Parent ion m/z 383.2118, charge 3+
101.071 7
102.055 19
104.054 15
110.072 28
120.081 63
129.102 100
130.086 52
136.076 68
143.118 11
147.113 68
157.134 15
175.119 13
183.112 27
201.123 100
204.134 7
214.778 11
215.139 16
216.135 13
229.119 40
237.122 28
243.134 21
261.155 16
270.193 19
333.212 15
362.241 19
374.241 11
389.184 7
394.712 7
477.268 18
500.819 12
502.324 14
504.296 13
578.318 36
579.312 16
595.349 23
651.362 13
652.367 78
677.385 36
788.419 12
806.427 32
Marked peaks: 147.113 is y_1 +K, 362.241 is y_3 +SK, 477.268 is y_4 +D, 578.318 is y_5 +T, 677.385 is y_6 +V, 806.427 is y_7 +E, 229.119 is b_2 +LD, 129.102 is y_1-H2O, 130.086 is y_1-NH3, 788.419 is y_7-H2O, 394.712 is y_7-H2O++, 201.123 is a_2, 102.055 is E immonium
Proposed peptides:
- LDLEVTDSKK, probability 99%
Mods: none | Elemental formula: C49H86N12O19 | Matched intensity: 48% | From protein: General vesicular transport factor p115 (Uso1, Q9Z1Z0) | Residues: 895-904 | Taxon: Mus musculus

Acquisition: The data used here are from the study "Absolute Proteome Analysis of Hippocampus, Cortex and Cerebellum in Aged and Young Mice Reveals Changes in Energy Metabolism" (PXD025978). The specimen is from Mus musculus. Conditions of this sample: strain: C57BL/10J; extract: SDS lysate, MED FASP LysC and trypsin digest. The digesting enzyme was trypsin. Fragmentation: HCD; instrument: Q Exactive HF.